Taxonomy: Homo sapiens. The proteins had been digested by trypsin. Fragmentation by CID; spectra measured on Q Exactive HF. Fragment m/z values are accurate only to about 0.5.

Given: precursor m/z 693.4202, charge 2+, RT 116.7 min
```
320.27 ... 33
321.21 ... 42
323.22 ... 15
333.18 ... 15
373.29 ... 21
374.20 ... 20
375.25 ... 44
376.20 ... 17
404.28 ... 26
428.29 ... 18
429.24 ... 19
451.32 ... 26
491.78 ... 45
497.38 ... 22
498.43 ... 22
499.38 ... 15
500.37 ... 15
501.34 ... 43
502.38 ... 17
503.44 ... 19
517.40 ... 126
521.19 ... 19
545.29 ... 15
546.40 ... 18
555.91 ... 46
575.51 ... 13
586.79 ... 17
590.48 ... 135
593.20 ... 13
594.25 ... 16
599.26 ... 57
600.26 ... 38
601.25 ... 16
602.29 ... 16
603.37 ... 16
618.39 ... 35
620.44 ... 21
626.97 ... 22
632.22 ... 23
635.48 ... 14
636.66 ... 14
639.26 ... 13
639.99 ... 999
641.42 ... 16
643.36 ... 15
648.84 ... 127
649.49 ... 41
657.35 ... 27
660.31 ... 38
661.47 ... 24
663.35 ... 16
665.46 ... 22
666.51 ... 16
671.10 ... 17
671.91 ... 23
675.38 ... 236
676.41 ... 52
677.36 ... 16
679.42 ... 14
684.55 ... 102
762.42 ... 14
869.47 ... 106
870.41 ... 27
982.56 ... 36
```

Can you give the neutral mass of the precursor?
It is 1384.826 Da, since (m/z − 1.00728) × 2 gives that value.

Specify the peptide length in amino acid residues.
Its length is 11 residues.

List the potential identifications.
[+304.2071]-VLPPSALQSVA - good

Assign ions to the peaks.
675.38 is y7; 517.40 is b2; 869.47 is y9; 684.55 is prec-H2O++; 676.41 is y7 isotope; 870.41 is y9 isotope; 657.35 is y7-H2O

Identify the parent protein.
Aurora kinase B (AURKB, Q96GD4), residues 334 to 344.

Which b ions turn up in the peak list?
b2.